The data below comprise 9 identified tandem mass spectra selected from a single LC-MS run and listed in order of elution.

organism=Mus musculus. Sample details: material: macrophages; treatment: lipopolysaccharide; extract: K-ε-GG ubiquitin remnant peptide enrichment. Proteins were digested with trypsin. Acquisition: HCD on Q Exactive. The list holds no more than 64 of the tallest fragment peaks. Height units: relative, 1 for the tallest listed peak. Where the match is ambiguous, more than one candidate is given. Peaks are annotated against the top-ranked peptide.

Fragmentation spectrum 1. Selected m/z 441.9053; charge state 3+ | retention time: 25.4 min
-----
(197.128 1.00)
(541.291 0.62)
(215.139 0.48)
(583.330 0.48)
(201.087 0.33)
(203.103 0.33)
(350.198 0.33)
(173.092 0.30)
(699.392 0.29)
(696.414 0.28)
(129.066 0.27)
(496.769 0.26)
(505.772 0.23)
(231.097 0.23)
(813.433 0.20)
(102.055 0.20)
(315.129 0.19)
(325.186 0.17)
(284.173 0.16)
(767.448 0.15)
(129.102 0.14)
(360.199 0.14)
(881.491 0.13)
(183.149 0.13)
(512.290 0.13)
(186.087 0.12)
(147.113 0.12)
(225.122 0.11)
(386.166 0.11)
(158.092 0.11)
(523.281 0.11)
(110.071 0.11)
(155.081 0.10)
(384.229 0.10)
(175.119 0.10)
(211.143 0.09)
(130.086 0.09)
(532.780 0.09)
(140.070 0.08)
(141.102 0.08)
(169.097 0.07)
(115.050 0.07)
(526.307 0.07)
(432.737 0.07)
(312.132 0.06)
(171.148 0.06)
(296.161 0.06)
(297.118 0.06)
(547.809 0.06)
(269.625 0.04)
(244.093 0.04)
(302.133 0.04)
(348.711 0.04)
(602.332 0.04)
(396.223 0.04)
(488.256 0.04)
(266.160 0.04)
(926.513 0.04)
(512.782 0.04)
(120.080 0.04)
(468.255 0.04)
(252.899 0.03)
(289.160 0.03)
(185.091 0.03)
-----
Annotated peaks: a1 = 102.055, imm H = 110.071, y1-H2O = 129.102, y1-NH3 = 130.086, y1 = 147.113, a2 = 215.139, b2-H2O = 225.122, y2-H2O = 266.160, y2 = 284.173, b3-H2O = 296.161, internal AEN-H2O = 297.118, internal AEN = 315.129, y5²⁺ = 348.711, y6²⁺ = 384.229, internal AENA = 386.166, y7-NH3²⁺ = 432.737, y8-H2O²⁺ = 496.769, y8²⁺ = 505.772, y3 = 526.307, y9-NH3²⁺ = 532.780, y9²⁺ = 541.291, y4 = 583.330, y5 = 696.414, y6 = 767.448, y7 = 881.491
Best hit: EIAENALGK[GG]HK
Chance of being right: 99%
Modifications: a diglycine remnant of ubiquitin on K9; Bonds covered: 9 of 10; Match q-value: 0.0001; Protein match: Heterogeneous nuclear ribonucleoprotein H3 (Hnrnph3, D3Z3N4); Location: 68-78; Precursor neutral mass: 1322.694 Da

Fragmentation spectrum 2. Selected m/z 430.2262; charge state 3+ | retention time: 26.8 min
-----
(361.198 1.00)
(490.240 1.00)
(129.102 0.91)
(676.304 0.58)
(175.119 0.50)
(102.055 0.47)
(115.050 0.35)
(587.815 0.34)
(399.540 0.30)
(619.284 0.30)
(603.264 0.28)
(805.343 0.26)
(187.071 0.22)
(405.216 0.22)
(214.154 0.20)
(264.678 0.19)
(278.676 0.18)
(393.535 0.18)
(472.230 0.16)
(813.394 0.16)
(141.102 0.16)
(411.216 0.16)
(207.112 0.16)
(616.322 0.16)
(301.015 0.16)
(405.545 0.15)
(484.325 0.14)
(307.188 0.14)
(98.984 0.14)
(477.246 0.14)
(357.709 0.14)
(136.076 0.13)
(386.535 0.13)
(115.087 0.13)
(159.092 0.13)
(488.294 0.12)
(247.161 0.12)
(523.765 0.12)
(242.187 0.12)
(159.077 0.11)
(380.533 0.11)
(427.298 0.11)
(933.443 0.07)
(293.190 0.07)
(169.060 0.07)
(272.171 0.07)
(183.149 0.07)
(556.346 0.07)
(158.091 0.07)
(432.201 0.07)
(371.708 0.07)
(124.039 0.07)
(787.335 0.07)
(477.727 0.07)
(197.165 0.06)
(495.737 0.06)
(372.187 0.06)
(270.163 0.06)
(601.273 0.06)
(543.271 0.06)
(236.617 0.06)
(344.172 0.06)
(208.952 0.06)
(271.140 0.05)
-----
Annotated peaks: imm E = 102.055, y1-NH3 = 158.091, imm W = 159.092, y1 = 175.119, y3-H2O²⁺ = 236.617, b2 = 242.187, b4²⁺ = 307.188, y2-NH3 = 344.172, y2 = 361.198, y3-H2O = 472.230, b3 = 484.325, y3 = 490.240, y4-H2O = 601.273, y4 = 619.284, y5 = 676.304, y6-H2O = 787.335, y6 = 805.343
Best hit: KLK[GG]EGEEWR
Chance of being right: 90%
Alternative assignments: K[GG]LKEGEEWR - 5%
Modifications: a diglycine remnant of ubiquitin on K3; Bonds covered: 7 of 8; Protein match: Protein Mx1 (Mx1, Q3UD61); Location: 79-87; Precursor neutral mass: 1287.657 Da

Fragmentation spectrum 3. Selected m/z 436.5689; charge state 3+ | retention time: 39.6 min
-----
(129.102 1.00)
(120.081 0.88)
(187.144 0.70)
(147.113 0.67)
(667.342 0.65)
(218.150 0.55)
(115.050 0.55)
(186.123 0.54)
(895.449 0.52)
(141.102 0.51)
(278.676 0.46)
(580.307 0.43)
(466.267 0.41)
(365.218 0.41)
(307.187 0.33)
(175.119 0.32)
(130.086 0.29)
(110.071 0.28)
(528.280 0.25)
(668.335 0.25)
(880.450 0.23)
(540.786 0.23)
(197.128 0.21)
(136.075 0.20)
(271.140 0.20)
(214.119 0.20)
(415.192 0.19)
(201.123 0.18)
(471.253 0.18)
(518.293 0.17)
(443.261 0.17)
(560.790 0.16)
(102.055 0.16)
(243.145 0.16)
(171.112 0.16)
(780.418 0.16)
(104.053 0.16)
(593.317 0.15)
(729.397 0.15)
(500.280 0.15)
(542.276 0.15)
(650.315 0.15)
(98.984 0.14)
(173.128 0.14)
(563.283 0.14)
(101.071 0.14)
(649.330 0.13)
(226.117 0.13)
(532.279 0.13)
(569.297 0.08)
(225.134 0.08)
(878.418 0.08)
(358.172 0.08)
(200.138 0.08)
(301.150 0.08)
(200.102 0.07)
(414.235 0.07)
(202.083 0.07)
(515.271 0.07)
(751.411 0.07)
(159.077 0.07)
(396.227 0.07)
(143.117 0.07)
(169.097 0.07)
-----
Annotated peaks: imm F = 120.081, y1-H2O = 129.102, y1-NH3 = 130.086, a2 = 143.117, y1 = 147.113, b2 = 171.112, y2-H2O = 200.138, y2-NH3 = 201.123, internal SN = 202.083, y2 = 218.150, internal K[GG]D = 358.172, y3 = 365.218, b3-NH3 = 396.227, internal GK[GG]D = 415.192, y4 = 466.267, internal K[GG]DL = 471.253, a4 = 500.280, b4 = 528.280, y9-NH3²⁺ = 560.790, y5-NH3 = 563.283, y9²⁺ = 569.297, y5 = 580.307, y6-H2O = 649.330, y6-NH3 = 650.315, y6 = 667.342, y7 = 780.418, y8-NH3 = 878.418, y8 = 895.449
Best hit: IGK[GG]DLSNTFAK
Chance of being right: 99%
Modifications: a diglycine remnant of ubiquitin on K3; Bonds covered: 9 of 10; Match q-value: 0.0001; Precursor neutral mass: 1306.685 Da

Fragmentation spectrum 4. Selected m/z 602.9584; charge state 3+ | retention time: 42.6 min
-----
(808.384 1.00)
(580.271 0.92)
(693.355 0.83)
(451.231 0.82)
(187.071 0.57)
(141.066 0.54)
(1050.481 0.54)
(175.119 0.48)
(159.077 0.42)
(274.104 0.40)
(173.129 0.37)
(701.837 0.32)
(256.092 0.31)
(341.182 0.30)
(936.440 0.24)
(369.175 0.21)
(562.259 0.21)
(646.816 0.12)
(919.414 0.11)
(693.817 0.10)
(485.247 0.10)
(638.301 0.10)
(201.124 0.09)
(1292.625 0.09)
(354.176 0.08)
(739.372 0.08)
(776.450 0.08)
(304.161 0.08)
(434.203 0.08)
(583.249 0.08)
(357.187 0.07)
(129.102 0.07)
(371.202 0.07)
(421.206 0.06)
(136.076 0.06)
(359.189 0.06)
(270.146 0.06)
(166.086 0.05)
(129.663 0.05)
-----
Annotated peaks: a2 = 159.077, internal SL-CO = 173.129, y1 = 175.119, b2 = 187.071, internal SL = 201.124, b3-H2O = 256.092, b3 = 274.104, y2 = 304.161, internal K[GG]N = 357.187, b4-H2O = 369.175, internal QK[GG] = 371.202, y3-NH3 = 434.203, y3 = 451.231, internal QK[GG]N = 485.247, y4-H2O = 562.259, y4 = 580.271, y9-NH3²⁺ = 638.301, y9²⁺ = 646.816, y5 = 693.355, y10-H2O²⁺ = 701.837, b6-H2O = 739.372, y6 = 808.384, y7-NH3 = 919.414, y7 = 936.440, y8 = 1050.481, y9 = 1292.625
Best hit: ADSLQK[GG]NQDLEFER
Chance of being right: 99%
Modifications: a diglycine remnant of ubiquitin on K6; Bonds covered: 11 of 13; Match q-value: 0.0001; Protein match: Cytoplasmic aconitate hydratase (Aco1, P28271); Location: 136-149; Precursor neutral mass: 1805.853 Da

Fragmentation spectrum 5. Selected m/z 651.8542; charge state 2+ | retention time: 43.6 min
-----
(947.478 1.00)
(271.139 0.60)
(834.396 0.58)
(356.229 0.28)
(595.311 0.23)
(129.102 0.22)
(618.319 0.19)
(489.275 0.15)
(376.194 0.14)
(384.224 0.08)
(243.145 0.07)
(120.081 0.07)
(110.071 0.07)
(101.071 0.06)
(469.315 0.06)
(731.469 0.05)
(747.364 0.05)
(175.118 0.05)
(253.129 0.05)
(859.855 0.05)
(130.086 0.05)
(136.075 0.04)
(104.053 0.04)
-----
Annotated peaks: y1 = 175.118, b2 = 356.229, y4 = 376.194, b3 = 469.315, y5 = 489.275, y10²⁺ = 595.311, y6 = 618.319, y7 = 747.364, y8 = 834.396, y9 = 947.478
Best hit: LK[GG]LSEELSGGR
Chance of being right: 99%
Modifications: a diglycine remnant of ubiquitin on K2; Bonds covered: 8 of 10; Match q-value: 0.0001; Protein match: Actin-related protein 3 (Actr3, Q99JY9); Location: 347-357; Precursor neutral mass: 1301.694 Da

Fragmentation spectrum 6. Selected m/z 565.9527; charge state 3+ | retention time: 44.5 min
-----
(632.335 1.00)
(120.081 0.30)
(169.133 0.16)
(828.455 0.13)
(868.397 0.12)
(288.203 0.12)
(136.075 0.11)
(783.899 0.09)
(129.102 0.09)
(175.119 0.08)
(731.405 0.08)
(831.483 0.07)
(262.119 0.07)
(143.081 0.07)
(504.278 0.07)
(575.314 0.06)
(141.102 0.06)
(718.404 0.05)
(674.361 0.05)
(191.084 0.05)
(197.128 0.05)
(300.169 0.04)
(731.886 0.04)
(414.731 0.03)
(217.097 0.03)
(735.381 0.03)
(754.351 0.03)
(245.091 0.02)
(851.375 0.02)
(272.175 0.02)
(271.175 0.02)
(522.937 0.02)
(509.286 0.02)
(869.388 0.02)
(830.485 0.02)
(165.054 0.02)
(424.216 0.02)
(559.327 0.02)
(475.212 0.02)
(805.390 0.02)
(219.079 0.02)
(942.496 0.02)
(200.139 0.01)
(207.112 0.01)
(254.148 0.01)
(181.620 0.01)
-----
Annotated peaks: imm F = 120.081, imm Y = 136.075, internal PV-CO = 169.133, y1 = 175.119, internal PV = 197.128, b2-NH3 = 245.091, internal PVG = 254.148, b2 = 262.119, y2-NH3 = 271.175, y2 = 288.203, y8²⁺ = 414.731, y4 = 504.278, y5 = 575.314, y6 = 632.335, y11²⁺ = 674.361, y7 = 731.405, b5 = 754.351, y8 = 828.455, b6-NH3 = 851.375, b6 = 868.397, y9 = 942.496
Best hit: FNSK[GG]YNPVGASELR
Chance of being right: 99%
Modifications: a diglycine remnant of ubiquitin on K4; Bonds covered: 10 of 13; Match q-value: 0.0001; Protein match: AMP deaminase 3 (Ampd3, O08739); Location: 388-401; Precursor neutral mass: 1694.836 Da

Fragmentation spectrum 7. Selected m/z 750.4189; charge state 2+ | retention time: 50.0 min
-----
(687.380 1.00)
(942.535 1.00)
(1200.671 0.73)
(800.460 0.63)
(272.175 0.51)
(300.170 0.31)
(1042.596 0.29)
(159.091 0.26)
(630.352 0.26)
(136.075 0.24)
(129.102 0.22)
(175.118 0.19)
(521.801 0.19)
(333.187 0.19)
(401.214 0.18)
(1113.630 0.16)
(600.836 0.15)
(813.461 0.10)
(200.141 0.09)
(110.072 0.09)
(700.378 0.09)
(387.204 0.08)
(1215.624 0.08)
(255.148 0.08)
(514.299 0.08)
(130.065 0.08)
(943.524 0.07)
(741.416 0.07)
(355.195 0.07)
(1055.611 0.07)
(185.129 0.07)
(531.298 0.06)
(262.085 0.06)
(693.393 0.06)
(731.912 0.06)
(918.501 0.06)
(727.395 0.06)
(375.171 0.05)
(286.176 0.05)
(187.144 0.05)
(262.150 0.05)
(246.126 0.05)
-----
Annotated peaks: imm W = 159.091, y1 = 175.118, y2 = 262.150, a2 = 272.175, b2 = 300.170, y3 = 333.187, internal GPTV = 355.195, b3 = 387.204, internal SAK[GG] = 401.214, internal LSAK[GG] = 514.299, y9²⁺ = 521.801, y11²⁺ = 600.836, y6 = 630.352, y7 = 687.380, b5 = 700.378, precursor-H2O²⁺ = 741.416, y8 = 800.460, b6 = 813.461, y9 = 1042.596, y10 = 1113.630, y11 = 1200.671
Best hit: WLSAK[GG]LGPTVASR
Chance of being right: 99%
Modifications: a diglycine remnant of ubiquitin on K5; Bonds covered: 9 of 12; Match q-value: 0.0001; Protein match: WD repeat-containing protein 81 (Wdr81, Q5ND34); Location: 1224-1236; Precursor neutral mass: 1498.823 Da

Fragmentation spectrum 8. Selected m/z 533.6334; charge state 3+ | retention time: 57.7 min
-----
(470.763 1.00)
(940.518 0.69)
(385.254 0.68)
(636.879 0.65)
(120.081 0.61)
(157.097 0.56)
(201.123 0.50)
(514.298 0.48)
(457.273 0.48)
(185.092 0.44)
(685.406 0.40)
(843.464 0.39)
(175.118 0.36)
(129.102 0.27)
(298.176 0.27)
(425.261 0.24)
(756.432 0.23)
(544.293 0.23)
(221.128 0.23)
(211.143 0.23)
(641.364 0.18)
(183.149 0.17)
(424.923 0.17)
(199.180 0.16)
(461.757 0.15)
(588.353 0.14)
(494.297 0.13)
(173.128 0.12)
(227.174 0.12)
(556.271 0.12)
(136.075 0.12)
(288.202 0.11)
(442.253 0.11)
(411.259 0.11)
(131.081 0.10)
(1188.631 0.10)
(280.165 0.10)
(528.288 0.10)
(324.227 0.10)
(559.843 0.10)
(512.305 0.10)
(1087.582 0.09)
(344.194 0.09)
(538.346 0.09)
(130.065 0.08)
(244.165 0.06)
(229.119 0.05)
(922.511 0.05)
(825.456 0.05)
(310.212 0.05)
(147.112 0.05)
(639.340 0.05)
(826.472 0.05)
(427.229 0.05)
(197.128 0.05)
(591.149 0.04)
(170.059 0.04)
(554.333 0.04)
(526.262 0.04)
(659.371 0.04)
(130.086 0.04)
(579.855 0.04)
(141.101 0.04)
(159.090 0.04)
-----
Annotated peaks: imm F = 120.081, a2 = 157.097, y1 = 175.118, internal PL-CO = 183.149, b2 = 185.092, internal LL-CO = 199.180, internal PL = 211.143, internal LL = 227.174, b3-H2O = 280.165, y2 = 288.202, b3 = 298.176, internal PLL = 324.227, y3 = 385.254, b4 = 411.259, internal PSK[GG] = 427.229, y7-H2O²⁺ = 461.757, y7²⁺ = 470.763, b5-H2O = 494.297, b5 = 512.305, y4 = 514.298, y8²⁺ = 544.293, internal PSK[GG]E = 556.271, b6-H2O = 641.364, b6 = 659.371, b7 = 756.432, b8-H2O = 825.456, b8 = 843.464, y7-H2O = 922.511, y7 = 940.518, y8 = 1087.582, y9 = 1188.631
Best hit: SPLLTFPSK[GG]EPLR
Chance of being right: 99%
Modifications: a diglycine remnant of ubiquitin on K9; Bonds covered: 11 of 12; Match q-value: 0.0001; Protein match: Phosphatidylinositol 4-kinase alpha (Pi4ka, E9Q3L2); Location: 833-845; Precursor neutral mass: 1597.878 Da

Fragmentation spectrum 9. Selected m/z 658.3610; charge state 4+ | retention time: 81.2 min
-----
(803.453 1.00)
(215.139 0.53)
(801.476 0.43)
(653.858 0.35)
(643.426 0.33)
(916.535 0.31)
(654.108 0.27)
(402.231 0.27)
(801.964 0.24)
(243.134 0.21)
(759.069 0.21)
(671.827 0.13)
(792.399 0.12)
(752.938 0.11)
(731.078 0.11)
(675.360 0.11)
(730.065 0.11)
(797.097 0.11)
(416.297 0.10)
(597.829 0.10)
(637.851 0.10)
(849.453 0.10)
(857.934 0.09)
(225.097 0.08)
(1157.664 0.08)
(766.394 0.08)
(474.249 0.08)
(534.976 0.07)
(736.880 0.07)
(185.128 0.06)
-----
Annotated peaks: a2 = 215.139, internal SH = 225.097, b2 = 243.134, y6²⁺ = 402.231, y3 = 416.297, y20⁴⁺ = 597.829, y5 = 643.426, precursor-H2O⁴⁺ = 653.858, precursor-NH3⁴⁺ = 654.108, b12-H2O²⁺ = 671.827, y18³⁺ = 730.065, y12²⁺ = 752.938, y19³⁺ = 759.069, b14-H2O²⁺ = 792.399, y13²⁺ = 801.476, y6 = 803.453, b15²⁺ = 857.934, y7 = 916.535, y9 = 1157.664
Best hit: ELLSHSSM[Oxidation]KPSFLQLIC[Carbamidomethyl]QVLRK
Chance of being right: 90%
Modifications: oxidation on M8 and carbamidomethylation on C17; Bonds covered: 10 of 21; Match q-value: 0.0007; Protein match: NFX1-type zinc finger-containing protein 1 (Znfx1, Q8R151); Location: 165-186; Precursor neutral mass: 2629.415 Da